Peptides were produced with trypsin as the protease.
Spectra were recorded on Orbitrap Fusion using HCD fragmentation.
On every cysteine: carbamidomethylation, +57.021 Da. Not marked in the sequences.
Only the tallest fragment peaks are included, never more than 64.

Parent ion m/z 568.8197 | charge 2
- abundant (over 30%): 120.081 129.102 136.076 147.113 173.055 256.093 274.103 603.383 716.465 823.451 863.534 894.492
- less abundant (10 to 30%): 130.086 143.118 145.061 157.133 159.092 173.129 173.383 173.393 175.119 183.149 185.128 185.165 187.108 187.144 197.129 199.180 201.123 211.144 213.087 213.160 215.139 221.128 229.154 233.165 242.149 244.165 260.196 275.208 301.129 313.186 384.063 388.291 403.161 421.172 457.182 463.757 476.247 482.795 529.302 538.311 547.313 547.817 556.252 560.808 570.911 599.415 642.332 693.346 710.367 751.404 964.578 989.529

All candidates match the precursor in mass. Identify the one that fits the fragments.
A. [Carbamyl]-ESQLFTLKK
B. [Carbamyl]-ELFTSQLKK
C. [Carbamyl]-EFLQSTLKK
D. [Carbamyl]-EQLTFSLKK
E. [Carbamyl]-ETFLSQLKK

E.

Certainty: fairly high
Assigned peaks:
- imm F, 120.081
- y1-H2O, 129.102
- y1-NH3, 130.086
- a1, 145.061
- y1, 147.113
- b1, 173.055
- b2-H2O, 256.093
- b2, 274.103
- y2, 275.208
- y3, 388.291
- b3-H2O, 403.161
- b3, 421.172
- internal FLSQ, 476.247
- y8++, 482.795
- y5, 603.383
- y6, 716.465
- y7, 863.534
- y8, 964.578